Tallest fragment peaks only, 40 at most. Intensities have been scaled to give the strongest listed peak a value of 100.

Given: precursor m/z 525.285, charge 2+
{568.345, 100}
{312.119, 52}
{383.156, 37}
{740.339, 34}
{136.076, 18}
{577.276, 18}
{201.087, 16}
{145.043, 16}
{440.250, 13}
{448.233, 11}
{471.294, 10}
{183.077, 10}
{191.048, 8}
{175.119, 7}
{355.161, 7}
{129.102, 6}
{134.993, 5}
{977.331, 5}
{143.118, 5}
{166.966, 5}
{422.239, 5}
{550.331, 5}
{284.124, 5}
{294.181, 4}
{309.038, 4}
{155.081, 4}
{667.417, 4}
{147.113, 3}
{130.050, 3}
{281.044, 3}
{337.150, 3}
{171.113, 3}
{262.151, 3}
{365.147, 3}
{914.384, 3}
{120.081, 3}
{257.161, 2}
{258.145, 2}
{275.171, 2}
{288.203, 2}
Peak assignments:
y1 +K 147.11
y2 +Q 275.17
y4 +PV 471.29
y5 +P 568.35
y6 +V 667.42
b2 +[Gln->pyro-Glu]-QA 183.08
b3 +E 312.12
b4 +A 383.16
y1-H2O 129.10
y2-H2O 257.16
y2-NH3 258.15
b4-H2O 365.15
a2 155.08
a3 284.12
a4 355.16
int. AV-CO 143.12
int. AV 171.11
int. AE 201.09
int. VPP 294.18
int. PPVQ 422.24
Potential peptides:
  [Gln->pyro-Glu]-QAEAVPPVQK (prob. 0.99)
Elemental formula: C47H76N12O15; Intensity explained: 62%; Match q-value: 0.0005; From protein: Elongation factor 1-gamma 2 (LOC100832936, I1GXU5); Position in protein: 208-217; Measured neutral mass: 1048.555 Da

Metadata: Taxon: Brachypodium distachyon. Experimental condition: material: leaf; health: healthy; extract: co-immunoprecipitation eluate, in-gel trypsin digest. Digestion enzyme: trypsin. What were the spectra measured on? Q Exactive HF. Multiply charged fragments may be listed at their singly charged m/z, since the data were charge-deconvoluted.